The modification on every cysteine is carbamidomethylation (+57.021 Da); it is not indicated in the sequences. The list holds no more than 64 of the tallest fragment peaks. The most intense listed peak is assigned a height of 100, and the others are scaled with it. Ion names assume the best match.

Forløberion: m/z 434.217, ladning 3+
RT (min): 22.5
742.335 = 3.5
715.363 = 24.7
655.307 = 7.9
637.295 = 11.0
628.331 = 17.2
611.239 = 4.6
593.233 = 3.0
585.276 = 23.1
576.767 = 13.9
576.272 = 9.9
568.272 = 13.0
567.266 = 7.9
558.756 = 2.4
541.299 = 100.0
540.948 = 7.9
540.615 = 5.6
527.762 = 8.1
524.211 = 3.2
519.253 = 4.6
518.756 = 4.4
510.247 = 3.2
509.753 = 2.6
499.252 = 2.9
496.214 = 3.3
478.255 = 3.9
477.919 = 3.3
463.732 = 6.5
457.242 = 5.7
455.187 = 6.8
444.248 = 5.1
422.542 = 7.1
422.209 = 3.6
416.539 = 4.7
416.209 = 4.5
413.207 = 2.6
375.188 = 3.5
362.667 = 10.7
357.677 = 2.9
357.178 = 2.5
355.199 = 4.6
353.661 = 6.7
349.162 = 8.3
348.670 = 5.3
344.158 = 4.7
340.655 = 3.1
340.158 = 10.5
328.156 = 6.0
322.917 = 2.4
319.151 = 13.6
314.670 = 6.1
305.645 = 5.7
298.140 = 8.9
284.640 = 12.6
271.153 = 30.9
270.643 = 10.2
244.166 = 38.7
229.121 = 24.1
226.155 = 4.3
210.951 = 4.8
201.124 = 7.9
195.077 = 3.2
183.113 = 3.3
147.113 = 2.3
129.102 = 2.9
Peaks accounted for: y1 +K at 147.11; y2 +P at 244.17; y4 +AE at 444.25; y5 +P at 541.30; y5^2+ at 271.15; y6 +S at 628.33; y6^2+ at 314.67; y7 +S at 715.36; b2 +ID at 229.12; b4 +GA at 357.18; y1-H2O at 129.10; y2-H2O at 226.16; y3-H2O at 355.20; y8-H2O^2+ at 413.21; y9-H2O^2+ at 463.73; y10-H2O^2+ at 499.25; y11-H2O^2+ at 527.76; y12-H2O^2+ at 585.28; b6-H2O at 568.27; b7-H2O at 655.31; b8-H2O at 742.34; a2 at 201.12; internal-PAE at 298.14
Leading candidate: IDGATQSSPAEPK 0.99
Molecular formula: C54H89N15O22 | Monoisotopic mass: 1299.6307 Da | Protein match: Leucine-rich repeat flightless-interacting protein 1 (LRRFIP1, Q32MZ4) | Location: 707-719 | Taxon: Homo sapiens

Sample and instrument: Species: Homo sapiens. Protease used: trypsin. Method used for fragmentation: HCD.